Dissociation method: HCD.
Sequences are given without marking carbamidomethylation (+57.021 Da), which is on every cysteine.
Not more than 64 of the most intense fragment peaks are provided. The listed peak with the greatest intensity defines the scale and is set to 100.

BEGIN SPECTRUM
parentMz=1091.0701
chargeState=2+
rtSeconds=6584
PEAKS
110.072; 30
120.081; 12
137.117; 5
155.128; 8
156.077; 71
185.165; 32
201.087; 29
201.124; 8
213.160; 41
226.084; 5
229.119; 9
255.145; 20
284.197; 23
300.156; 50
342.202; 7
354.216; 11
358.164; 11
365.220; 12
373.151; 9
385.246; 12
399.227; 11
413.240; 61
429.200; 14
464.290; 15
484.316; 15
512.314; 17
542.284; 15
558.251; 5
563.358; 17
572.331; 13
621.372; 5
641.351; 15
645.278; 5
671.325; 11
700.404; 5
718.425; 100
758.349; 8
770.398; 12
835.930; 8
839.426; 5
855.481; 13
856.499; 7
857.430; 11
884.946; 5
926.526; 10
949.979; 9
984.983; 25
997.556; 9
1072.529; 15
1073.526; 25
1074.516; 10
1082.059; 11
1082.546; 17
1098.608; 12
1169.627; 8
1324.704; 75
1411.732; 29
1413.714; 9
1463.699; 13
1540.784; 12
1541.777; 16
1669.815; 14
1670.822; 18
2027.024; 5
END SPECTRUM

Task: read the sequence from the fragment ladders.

The uncharged mass of the precursor at m/z 1091.0701 (2+) is 2180.126 Da.

The y series goes from the C-terminus, and its starting value is water plus a proton (19.018):
y1 156.077: +137.059 = H
y2 255.145: +99.068 = V
y3 354.216: +99.071 = V
y? 621.372: +267.156 = a gap (residues unknown)
y? 718.425: +97.053 = P
y? 855.481: +137.056 = H
y? 926.526: +71.045 = A
y? 997.556: +71.030 = A
y? 1098.608: +101.052 = T
y? 1324.704: +226.096 = a gap that fits E + P (order open)
y? 1411.732: +87.028 = S
y? 1540.784: +129.052 = E
y? 1669.815: +129.031 = E
Gap from the last y ion to MH+: 511.32 = a gap (residues unknown)

Stepping through the b ions from the N-terminus, beginning from a proton (1.007):
b2 213.160: +212.153 = a gap that fits L/I + V (order open)
b3 284.197: +71.037 = A
b4 413.240: +129.043 = E
b5 512.314: +99.074 = V
b6 641.351: +129.037 = E
b7 770.398: +129.047 = E
b8 857.430: +87.032 = S
b? 1463.699: +606.269 = a gap (residues unknown)

That gives [212.153 Da]AEVEES[226.096 Da]TAAHP[267.156 Da]VVH; these steps do not settle the rest.

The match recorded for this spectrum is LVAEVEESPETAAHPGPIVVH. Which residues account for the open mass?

The gap of 212.153 is LV, calculated 212.152.
The gap of 226.096 is PE, calculated 226.095.
The gap of 267.156 is GPI, calculated 267.158.
Calculated mass 2180.111 Da; observed 2180.126 Da.

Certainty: 0.99
Ions assigned: 718.425 y7+, 1324.704 y13+, 156.077 y1+, 413.240 b4+, 300.156 internal VAE, 213.160 b2+, 185.165 a2+, 110.072 immonium H, 1411.732 y14+, 201.087 internal AE, 984.983 y19++, 284.197 b3+, 255.145 y2+, 1670.822 y16+ 13C, 563.358 internal PGPIVV, 1082.546 parent-NH3++, 512.314 b5+, 1541.777 y15+ 13C, 464.290 internal PGPIV, 484.316 a5+, 641.351 b6+, 429.200 internal AEVE, 1669.815 y16+, 855.481 y8+, 1463.699 b14+, 385.246 a4+, 1540.784 y15+, 1098.608 y11+, 770.398 b7+, 365.220 internal PGPI, 1082.059 parent-H2O++, 399.227 internal VAEV, 358.164 internal EVE, 857.430 b8+, 354.216 y3+, 926.526 y9+, 229.119 internal EV, 997.556 y10+, 201.124 internal EV-CO, 884.946 y17++, 839.426 b8-H2O+, 621.372 y6+